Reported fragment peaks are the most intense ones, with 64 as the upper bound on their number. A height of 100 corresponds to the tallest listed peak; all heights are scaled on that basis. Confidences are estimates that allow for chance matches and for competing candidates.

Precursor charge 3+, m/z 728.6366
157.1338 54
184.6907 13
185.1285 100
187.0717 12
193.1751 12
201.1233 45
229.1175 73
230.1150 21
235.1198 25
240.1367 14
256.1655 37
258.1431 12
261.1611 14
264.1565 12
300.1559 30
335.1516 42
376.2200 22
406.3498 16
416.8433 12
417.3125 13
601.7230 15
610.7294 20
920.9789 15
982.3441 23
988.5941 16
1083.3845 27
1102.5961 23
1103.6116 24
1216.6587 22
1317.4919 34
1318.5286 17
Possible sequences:
  VEAIFFC(+57.02)PHTAADN(+0.98)C(+57.02)DC(+57.02)R | 0.80
Measured neutral mass: 2182.888 Da
Assignments: 335.1516 = y_2 | 982.3441 = y_8 | 1083.3845 = y_9 | 610.7294 = y_10^2+ | 1317.4919 = y_11 | 229.1175 = b_2 | 300.1559 = b_3 | 601.7230 = y_10-H2O^2+ | 201.1233 = a_2

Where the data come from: This sample is of Cupriavidus metallidurans CH34 origin. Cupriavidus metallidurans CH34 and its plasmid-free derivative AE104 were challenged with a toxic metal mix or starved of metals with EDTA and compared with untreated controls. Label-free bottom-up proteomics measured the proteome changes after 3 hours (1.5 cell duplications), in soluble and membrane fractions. Sample conditions: medium: Tris-buffered mineral salt medium with sodium gluconate. Digest: trypsin. Acquisition: HCD on Orbitrap Exploris 480.